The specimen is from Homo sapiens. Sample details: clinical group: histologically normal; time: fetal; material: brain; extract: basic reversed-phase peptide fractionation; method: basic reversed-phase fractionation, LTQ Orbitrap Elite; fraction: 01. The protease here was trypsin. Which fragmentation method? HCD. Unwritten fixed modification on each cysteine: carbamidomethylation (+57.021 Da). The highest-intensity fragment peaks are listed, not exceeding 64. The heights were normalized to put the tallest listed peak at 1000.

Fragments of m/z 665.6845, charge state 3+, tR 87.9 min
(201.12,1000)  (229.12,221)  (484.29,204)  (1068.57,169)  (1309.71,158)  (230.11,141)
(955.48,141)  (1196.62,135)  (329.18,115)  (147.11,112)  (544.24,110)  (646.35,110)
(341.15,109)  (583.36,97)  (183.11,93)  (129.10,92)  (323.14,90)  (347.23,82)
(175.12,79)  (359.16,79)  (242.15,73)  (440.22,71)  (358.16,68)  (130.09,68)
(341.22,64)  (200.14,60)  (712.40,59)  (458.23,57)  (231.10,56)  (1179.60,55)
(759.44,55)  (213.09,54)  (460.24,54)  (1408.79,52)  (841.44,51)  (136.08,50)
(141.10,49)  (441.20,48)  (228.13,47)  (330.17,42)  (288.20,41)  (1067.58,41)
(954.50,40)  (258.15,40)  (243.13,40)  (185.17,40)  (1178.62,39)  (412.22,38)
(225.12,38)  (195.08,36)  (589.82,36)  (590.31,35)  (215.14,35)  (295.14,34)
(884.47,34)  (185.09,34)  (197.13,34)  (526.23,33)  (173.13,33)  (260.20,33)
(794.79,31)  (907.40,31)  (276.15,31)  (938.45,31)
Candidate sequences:
1. DLETQVIQLNEQ[+0.9840]VHSLK (very high, 99%)
Chemical formula: C86H143N23O31
Cleavages seen: 14 of 16
Protein match: Microtubule-associated protein RP/EB family member 2 (MAPRE2, Q15555)
Residues: 239-255
Neutral mass: 1994.032 Da
Order taken from the database: D1-L2, T4-Q5
Ions assigned: [(129.10, "y1-H2O"), (130.09, "y1-NH3"), (147.11, "y1"), (200.14, "int. QV-CO"), (201.12, "a2"), (213.09, "int. ET-H2O"), (215.14, "int. LE-CO"), (225.12, "int. LE-H2O"), (228.13, "int. QV"), (229.12, "b2"), (230.11, "int. TQ"), (231.10, "int. ET"), (242.15, "int. IQ"), (243.13, "int. LE"), (260.20, "y2"), (329.18, "int. TQV"), (330.17, "a3"), (341.15, "int. ETQ-H2O"), (341.22, "int. QVI"), (347.23, "y3"), (358.16, "b3"), (359.16, "int. ETQ"), (412.22, "y7-H2O²⁺"), (441.20, "b4-H2O"), (458.23, "int. ETQV"), (484.29, "y4"), (583.36, "y5"), (589.82, "y10-H2O²⁺"), (590.31, "y10-NH3²⁺"), (646.35, "y11-H2O²⁺"), (712.40, "y6"), (841.44, "y7"), (938.45, "y8-NH3"), (955.48, "y8"), (1068.57, "y9"), (1178.62, "y10-H2O"), (1179.60, "y10-NH3"), (1196.62, "y10"), (1309.71, "y11"), (1408.79, "y12")]